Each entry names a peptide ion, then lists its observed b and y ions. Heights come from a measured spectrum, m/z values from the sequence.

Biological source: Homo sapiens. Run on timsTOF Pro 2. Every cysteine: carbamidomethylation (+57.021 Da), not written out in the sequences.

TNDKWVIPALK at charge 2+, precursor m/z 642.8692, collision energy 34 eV
331.125	999	b3
331.234	220	y3
428.287	728	y4
541.371	390	y5
640.439	254	y6
645.299	779	b5
826.519	830	y7
954.504	203	b8
1025.542	406	b9
1069.641	372	y9

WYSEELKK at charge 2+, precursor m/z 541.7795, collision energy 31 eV
275.208	768	y2
388.292	999	y3
517.334	110	y4
646.377	274	y5
695.267	121	b5
733.409	692	y6
896.472	417	y7
936.446	505	b7

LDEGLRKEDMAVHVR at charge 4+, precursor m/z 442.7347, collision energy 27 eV
274.187	371	y2
291.180	413	y5++
356.700	751	y6++
411.246	487	y3
510.315	537	y4
528.770	528	b9++
581.352	520	y5
705.885	471	y12++
712.392	999	y6
770.407	512	y13++
827.419	438	y7

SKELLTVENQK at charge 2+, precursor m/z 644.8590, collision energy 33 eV
345.177	999	b3
389.214	282	y3
518.257	999	y4
718.373	768	y6
944.541	692	y8
1073.584	256	y9

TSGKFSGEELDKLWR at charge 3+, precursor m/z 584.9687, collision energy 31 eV
474.282	960	y3
480.269	862	y7++
573.301	588	y9++
602.377	999	y4
616.817	509	y10++
690.351	588	y11++
717.404	725	y5
782.910	431	y13++
830.488	764	y6
923.411	255	b9
1145.595	509	y9

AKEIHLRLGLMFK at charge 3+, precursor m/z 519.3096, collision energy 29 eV
269.657	627	y4++
294.181	712	y2
329.182	903	b3
442.266	999	b4
509.811	627	b9++
538.306	733	y4
692.409	223	b6
708.411	372	y6
848.510	617	b7
961.594	850	b8

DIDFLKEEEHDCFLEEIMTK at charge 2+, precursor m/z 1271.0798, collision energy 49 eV
379.201	596	y3
491.214	677	b4
492.285	999	y4
1119.520	774	b9
1285.580	403	y10
1422.639	596	y11

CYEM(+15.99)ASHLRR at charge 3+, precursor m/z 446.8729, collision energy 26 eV
291.185	238	y4++
324.101	752	b2
370.220	999	y6++
443.737	371	y7++
508.259	485	y8++
589.790	742	y9++
668.395	380	y5
886.468	247	y7

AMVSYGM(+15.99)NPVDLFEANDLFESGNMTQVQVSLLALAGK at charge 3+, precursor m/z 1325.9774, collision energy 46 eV
275.171	799	y3
459.293	999	y5
572.377	342	y6
664.401	999	y13++
685.461	143	y7
756.305	671	b7
772.493	870	y8
786.943	699	y15++
870.348	143	b8
923.491	585	y18++
997.025	143	y19++
999.620	699	y10
1066.470	542	b10
1098.688	514	y11
1181.497	143	b11
1294.581	186	b12
1327.794	385	y13
1341.676	186	y25++
1441.649	956	b13
1455.731	328	y27++
1570.692	314	b14

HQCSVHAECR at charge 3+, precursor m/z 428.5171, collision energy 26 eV
266.125	602	b2
335.150	951	y2
336.648	999	y5++
426.155	491	b3
535.229	888	y4
672.288	333	y5
771.357	349	y6

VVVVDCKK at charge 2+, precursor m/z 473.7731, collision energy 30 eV
199.144	104	b2
275.208	187	y2
435.238	786	y3
550.265	999	y4
649.334	534	y5
748.402	964	y6
847.471	96	y7

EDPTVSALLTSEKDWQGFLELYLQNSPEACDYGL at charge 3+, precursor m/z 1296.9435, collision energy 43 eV
698.281	999	y6
924.377	509	y8
1011.409	450	y9
1180.586	744	b21++
1243.605	450	b12
1366.594	274	y12